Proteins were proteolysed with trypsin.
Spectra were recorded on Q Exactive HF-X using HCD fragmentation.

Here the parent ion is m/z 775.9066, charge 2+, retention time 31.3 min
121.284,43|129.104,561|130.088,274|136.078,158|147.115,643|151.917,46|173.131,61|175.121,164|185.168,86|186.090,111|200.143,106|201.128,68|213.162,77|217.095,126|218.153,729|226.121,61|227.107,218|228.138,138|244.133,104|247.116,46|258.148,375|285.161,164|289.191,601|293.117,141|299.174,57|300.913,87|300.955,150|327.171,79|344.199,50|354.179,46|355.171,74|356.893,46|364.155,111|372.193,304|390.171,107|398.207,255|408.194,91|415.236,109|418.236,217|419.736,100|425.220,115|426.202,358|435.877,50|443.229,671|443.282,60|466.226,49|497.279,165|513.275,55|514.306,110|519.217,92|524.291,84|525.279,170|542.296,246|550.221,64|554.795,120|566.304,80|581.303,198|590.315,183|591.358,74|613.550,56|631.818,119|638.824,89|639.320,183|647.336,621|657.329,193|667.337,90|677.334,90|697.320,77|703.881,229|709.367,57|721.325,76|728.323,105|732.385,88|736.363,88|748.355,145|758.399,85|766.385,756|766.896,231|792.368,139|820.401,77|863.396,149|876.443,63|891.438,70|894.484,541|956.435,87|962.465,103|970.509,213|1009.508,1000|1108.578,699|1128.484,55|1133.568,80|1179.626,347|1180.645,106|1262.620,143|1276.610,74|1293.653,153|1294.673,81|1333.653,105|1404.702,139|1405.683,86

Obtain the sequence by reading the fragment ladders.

For precursor m/z 775.9066 and charge 2+: neutral mass 1549.799 Da.

With water plus a proton (19.018) as the starting point, the y ladder from the C-terminus reads:
y1 147.115: +128.097 = K
y2 218.153: +71.038 = A
y3 289.191: +71.038 = A
y4 418.236: +129.045 = E
y5 581.303: +163.067 = Y
y6 709.367: +128.064 = Q
y7 766.385: +57.018 = G
y8 894.484: +128.099 = K
y9 1009.508: +115.024 = D
y10 1108.578: +99.070 = V
y11 1179.626: +71.048 = A
y12 1293.653: +114.027 = N
Subtracting the last y ion from MH+: 257.15 = possibly E + K, or R + T (order not shown)

Take a proton (1.007) as the start and read the b series from the N-terminus:
b 258.148: +257.141 = possibly E + K, or R + T (order not shown)
b 372.193: +114.045 = N
b 443.229: +71.036 = A
b 542.296: +99.067 = V
b 657.329: +115.033 = D
b 970.509: +313.180 = residues not identified by this step
b 1133.568: +163.059 = Y
b 1262.620: +129.052 = E
b 1333.653: +71.033 = A
b 1404.702: +71.049 = A
Last b -> MH+ - H2O (whole peptide): 128.09 = K

Reading, N- to C-terminus: [257.141 Da]NAVDKGQYEAAK (unresolved stretches are given as masses).

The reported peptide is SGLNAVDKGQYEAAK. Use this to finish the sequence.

SGL accounts for the 257.141 gap (calc. 257.138).
Peptide mass: 1549.774 Da (calculated).

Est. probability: 99%
Labelled peaks: 147.115 y(1), 218.153 y(2), 289.191 y(3), 418.236 y(4), 581.303 y(5), 709.367 y(6), 766.385 y(7), 894.484 y(8), 1009.508 y(9), 1108.578 y(10), 554.795 y(10)++, 1179.626 y(11), 590.315 y(11)++, 1293.653 y(12), 647.336 y(12)++, 703.881 y(13)++, 732.385 y(14)++, 258.148 b(3), 372.193 b(4), 443.229 b(5), 542.296 b(6), 657.329 b(7), 970.509 b(10), 1133.568 b(11), 1262.620 b(12), 631.818 b(12)++, 1333.653 b(13), 667.337 b(13)++, 1404.702 b(14), 129.104 y(1)-H2O, 130.088 y(1)-NH3, 200.143 y(2)-H2O, 201.128 y(2)-NH3, 638.824 y(12)-NH3++, 354.179 b(4)-H2O, 355.171 b(4)-NH3, 425.220 b(5)-H2O, 426.202 b(5)-NH3, 524.291 b(6)-H2O, 525.279 b(6)-NH3, 639.320 b(7)-H2O, 344.199 a(4), 415.236 a(5), 514.306 a(6), 766.896 precursor-H2O++, 186.090 internal NA, 228.138 internal LN, 244.133 internal DK, 285.161 internal GLN, 293.117 internal YE, 299.174 internal LNA, 364.155 internal YEA, 136.078 Imm-Y